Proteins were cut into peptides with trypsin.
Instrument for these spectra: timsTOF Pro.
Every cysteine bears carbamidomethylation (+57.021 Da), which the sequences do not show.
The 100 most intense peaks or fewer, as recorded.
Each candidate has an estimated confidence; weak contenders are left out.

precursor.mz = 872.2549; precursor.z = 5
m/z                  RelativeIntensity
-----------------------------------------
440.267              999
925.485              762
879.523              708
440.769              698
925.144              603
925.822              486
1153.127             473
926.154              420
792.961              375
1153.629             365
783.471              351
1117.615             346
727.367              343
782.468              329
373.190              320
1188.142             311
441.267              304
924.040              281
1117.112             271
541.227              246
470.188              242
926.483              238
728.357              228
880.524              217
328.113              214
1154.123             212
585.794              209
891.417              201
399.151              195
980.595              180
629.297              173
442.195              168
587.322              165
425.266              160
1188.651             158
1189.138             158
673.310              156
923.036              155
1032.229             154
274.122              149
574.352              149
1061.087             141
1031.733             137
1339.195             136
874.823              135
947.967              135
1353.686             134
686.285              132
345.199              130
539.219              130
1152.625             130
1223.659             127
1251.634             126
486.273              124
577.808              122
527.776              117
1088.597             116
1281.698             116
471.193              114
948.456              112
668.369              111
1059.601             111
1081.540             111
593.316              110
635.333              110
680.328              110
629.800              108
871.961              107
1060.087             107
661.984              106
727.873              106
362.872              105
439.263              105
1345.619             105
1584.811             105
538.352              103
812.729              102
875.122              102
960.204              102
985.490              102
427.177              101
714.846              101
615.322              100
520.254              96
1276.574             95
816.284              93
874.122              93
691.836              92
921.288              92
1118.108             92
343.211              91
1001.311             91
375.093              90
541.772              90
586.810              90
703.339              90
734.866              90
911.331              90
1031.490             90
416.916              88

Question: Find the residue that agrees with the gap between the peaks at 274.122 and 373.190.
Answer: gap=99.068; residue=valine (V); residue mass=99.068

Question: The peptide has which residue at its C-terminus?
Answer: Arginine, R.

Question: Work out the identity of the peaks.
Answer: 425.266 [y3] | 538.352 [y4] | 343.211 [y5++] | 782.468 [y6] | 879.523 [y7] | 440.267 [y7++] | 792.961 [y14++] | 923.036 [y16++] | 1059.601 [y18++] | 1117.112 [y19++] | 1152.625 [y20++] | 1188.142 [y21++] | 1223.659 [y22++] | 925.144 [y25+++] | 274.122 [b3] | 373.190 [b4] | 486.273 [b5] | 587.322 [b6] | 585.794 [b11++] | 629.297 [b12++] | 1584.811 [b15] | 727.367 [b14-H2O++] | 345.199 [a4] | 328.113 [int. PDD] | 399.151 [int. PDDA] | 470.188 [int. PDDAA] | 541.227 [int. PDDAAA] | 440.769 [y7++ isotope] | 441.267 [y7++ 2nd isotope] | 471.193 [int. PDDAA isotope] | 629.800 [b12++ isotope] | 727.873 [b14-H2O++ isotope] | 880.524 [y7 isotope] | 925.485 [y25+++ isotope] | 925.822 [y25+++ 2nd isotope] | 926.154 [y25+++ 3rd isotope] | 1117.615 [y19++ isotope] | 1118.108 [y19++ 2nd isotope] | 1188.651 [y21++ isotope]

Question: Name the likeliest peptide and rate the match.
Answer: AMAVLTDHPYASLTLPDDAAADCLFLRPGQPGLPPFLLHR
ID confidence: 0.99
Lower-ranked matches: n/a

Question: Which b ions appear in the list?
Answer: b3, b4, b5, b6, b11, b12 and b15.

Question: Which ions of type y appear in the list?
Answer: y3, y4, y5, y6, y7, y14, y16, y18, y19, y20, y21, y22 and y25.

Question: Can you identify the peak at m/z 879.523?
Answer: Identity of m/z 879.523: y7 - the last 7 residues (PPFLLHR), charge 1+.

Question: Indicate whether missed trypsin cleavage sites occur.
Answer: Missed sites: 0.